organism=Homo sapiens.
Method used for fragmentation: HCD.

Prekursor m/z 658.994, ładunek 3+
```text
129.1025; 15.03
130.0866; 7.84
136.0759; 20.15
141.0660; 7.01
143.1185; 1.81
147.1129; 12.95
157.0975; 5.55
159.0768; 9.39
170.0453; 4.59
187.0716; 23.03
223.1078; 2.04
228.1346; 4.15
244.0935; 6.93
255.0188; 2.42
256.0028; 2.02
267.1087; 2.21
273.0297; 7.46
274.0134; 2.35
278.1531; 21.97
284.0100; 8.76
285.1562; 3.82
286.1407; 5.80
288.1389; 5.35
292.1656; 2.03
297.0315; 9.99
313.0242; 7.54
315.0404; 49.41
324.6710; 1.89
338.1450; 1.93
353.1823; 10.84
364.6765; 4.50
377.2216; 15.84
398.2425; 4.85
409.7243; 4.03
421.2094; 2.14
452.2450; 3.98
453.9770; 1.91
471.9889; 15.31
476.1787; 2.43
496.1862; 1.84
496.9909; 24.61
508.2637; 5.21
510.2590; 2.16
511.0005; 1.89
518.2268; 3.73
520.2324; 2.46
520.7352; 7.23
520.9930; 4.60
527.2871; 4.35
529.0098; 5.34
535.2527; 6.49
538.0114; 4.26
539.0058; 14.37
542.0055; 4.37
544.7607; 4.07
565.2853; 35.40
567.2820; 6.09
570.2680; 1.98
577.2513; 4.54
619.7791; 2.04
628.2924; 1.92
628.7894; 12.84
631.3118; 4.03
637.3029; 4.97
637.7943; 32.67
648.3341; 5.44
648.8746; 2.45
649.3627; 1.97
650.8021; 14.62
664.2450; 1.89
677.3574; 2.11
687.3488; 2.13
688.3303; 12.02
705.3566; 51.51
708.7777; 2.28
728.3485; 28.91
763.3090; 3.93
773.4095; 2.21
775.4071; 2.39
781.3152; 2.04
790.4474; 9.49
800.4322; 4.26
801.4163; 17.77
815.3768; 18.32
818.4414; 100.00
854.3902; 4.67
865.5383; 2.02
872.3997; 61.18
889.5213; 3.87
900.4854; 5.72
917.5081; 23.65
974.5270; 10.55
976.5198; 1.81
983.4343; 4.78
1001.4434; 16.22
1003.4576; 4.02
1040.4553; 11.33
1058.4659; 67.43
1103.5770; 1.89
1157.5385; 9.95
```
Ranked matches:
- KYENLGLVGEGSYGMVMK (confidence 0.99)
Modified residues: none
Elemental formula: C87H139N21O27S2
Theoretical neutral mass: 1973.9591 Da
Intensity explained: 69%
Backbone bonds with an ion: 16 of 17
Measured neutral mass: 1973.960 Da
Order not shown by the fragments: K1-Y2
Ion assignments:
818.4414,b7
1058.4659,y10
872.3997,y8
705.3566,b6
565.2853,y5
728.3485,y6
917.5081,b8
187.0716,internal-GE
278.1531,y2
136.0759,imm(Y)
815.3768,y7
801.4163,b7-NH3
1001.4434,y9
377.2216,y3
129.1025,y1-H2O
147.1129,y1
688.3303,b6-NH3
1040.4553,y10-H2O
353.1823,b6(2+)
974.5270,b9
1157.5385,y11
790.4474,a7
159.0768,internal-GE-CO
130.0866,y1-NH3
520.7352,y10-H2O(2+)
244.0935,internal-EN
535.2527,b4
286.1407,internal-VGE
900.4854,b8-NH3
157.0975,internal-VG
648.3341,b5
288.1389,internal-GMV
508.2637,y4
398.2425,internal-NLGL
983.4343,y9-H2O
854.3902,y8-H2O
364.6765,y6(2+)
800.4322,b7-H2O
228.1346,internal-NL
409.7243,b7(2+)
631.3118,b5-NH3
285.1562,internal-NLG
518.2268,b4-NH3
421.2094,b3
687.3488,b6-H2O
677.3574,a6
292.1656,b2
570.2680,y11-H2O(2+)
324.6710,b5(2+)
1103.5770,b10